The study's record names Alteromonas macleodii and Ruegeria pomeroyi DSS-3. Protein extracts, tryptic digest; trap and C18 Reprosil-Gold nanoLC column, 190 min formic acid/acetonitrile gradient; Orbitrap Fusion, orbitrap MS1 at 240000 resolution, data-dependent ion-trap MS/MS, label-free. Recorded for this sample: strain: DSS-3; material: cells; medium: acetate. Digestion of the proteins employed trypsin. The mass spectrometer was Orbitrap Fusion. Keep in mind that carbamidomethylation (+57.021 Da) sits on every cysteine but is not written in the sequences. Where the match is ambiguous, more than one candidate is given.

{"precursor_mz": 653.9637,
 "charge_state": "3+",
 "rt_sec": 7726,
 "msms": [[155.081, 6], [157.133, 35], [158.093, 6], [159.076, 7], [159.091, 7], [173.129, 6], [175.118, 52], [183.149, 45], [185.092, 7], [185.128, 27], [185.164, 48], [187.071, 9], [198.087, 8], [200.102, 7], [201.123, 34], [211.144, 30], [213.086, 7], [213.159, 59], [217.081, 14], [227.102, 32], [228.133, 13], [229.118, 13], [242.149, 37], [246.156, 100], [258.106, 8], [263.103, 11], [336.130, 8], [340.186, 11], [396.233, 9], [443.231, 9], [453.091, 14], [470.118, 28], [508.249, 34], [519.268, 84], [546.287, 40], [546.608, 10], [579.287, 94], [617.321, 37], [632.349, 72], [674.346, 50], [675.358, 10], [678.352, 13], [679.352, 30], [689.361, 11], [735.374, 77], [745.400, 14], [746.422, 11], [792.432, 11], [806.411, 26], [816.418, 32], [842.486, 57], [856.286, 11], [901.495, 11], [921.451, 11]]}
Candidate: LQFDM[+15.9949]SAETDAGVAFDAR
Confidence in the match: 0.99
Formula: C83H126N22O31S | Monoisotopic mass: 1958.8680 Da | Precursor mass error: +0.6 ppm | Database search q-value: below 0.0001 | Source protein: Outer membrane porin (SPO3430, Q5LMY2) | Species: Ruegeria pomeroyi | Order not fixed by the main ion series: L1-Q2, F3-D10, F15-D16
Fragment annotation: 175.118: y1, 246.156: y2, 508.249: y4, 579.287: y5, 678.352: y6, 735.374: y7, 806.411: y8, 242.149: b2, 158.093: y1-NH3, 228.133: AGV internal
Probably mixed in: IVVPLYSELMAAGAGDNIK/3 at m/z 654.35, with 213.159: b2, 546.287: y5, 617.321: y6, 674.346: y7, 816.418: y9, 901.495: b8